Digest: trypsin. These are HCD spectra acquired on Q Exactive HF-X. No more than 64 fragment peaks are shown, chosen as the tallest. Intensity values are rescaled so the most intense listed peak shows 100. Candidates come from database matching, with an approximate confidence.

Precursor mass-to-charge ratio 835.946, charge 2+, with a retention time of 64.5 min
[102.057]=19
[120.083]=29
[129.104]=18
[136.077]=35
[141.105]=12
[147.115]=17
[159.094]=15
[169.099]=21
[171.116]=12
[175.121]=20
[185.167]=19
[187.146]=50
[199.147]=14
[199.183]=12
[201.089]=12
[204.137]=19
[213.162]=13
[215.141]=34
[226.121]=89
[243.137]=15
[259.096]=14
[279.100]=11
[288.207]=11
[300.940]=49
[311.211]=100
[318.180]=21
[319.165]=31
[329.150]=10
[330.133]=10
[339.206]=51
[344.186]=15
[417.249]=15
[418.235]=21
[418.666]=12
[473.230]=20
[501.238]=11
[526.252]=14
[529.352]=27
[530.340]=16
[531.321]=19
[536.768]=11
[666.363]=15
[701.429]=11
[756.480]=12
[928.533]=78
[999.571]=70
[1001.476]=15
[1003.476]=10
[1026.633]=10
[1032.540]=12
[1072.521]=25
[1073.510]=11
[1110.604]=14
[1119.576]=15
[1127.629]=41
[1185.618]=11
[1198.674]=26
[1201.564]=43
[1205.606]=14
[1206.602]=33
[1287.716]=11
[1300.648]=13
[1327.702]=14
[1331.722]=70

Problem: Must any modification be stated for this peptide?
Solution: None to report.

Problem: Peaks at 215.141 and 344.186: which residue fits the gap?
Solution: With a residue mass of 129.043, glutamate (E) matches the gap of 129.045.

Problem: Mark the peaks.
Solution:
y1+ 175.121
y2+ 288.207
y5+ 529.352
y7+ 756.480
y9+ 928.533
y10+ 999.571
y11+ 1127.629
y12+ 1198.674
y13+ 1327.702
b2+ 215.141
b3+ 344.186
b4+ 473.230
y11-NH3+ 1110.604
b5-H2O+ 526.252
a2+ 187.146
EAQ internal 329.150
EEA internal 330.133
imm. E 102.057

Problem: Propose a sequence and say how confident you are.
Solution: TLEEAQAGDNIGALLR
ID confidence: probable, 90%
Other possibilities: none close

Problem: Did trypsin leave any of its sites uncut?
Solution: None were missed.